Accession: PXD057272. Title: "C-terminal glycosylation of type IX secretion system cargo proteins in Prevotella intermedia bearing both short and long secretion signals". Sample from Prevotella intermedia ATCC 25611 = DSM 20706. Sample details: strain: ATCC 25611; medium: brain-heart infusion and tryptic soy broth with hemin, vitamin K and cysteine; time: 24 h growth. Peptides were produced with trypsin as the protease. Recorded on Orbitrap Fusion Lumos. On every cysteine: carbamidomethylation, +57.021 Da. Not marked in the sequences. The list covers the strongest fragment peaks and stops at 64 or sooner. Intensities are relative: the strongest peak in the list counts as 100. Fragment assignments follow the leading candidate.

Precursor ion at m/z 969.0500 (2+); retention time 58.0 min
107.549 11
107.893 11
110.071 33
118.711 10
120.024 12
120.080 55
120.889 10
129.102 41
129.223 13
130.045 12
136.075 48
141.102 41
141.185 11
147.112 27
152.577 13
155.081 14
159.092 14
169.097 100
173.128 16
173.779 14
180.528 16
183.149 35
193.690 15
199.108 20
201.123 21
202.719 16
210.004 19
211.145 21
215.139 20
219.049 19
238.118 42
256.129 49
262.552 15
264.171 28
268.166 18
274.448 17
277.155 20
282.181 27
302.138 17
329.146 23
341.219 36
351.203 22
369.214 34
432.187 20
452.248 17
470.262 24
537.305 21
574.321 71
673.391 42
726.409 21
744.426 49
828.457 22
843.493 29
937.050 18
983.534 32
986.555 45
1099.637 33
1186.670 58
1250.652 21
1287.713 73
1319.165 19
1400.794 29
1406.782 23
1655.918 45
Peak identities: y1+ = 147.112 | y5+ = 574.321 | y6+ = 673.391 | y7+ = 744.426 | y8+ = 843.493 | y9+ = 986.555 | y10+ = 1099.637 | y11+ = 1186.670 | y12+ = 1287.713 | y13+ = 1400.794 | y16+ = 1655.918 | y16++ = 828.457 | b2+ = 169.097 | b3+ = 282.181 | b6+ = 537.305 | y1-H2O+ = 129.102 | y7-H2O+ = 726.409 | b3-H2O+ = 264.171 | a2+ = 141.102 | int. PG = 155.081 | int. SI-CO = 173.128 | int. PL-CO = 183.149 | int. SI = 201.123 | int. PL = 211.145 | int. TI = 215.139 | int. PGT-H2O = 238.118 | int. PGT = 256.129 | int. LPG = 268.166 | int. GQE(me) = 329.146 | int. LPGT = 369.214 | int. PGTIT = 470.262
First choice: APLPGTITSIE(me)VAVGQE(me)VK (confidence 0.90)
Modifications: methylation on E11 and methylation on E17
Cleavages seen: 12 of 18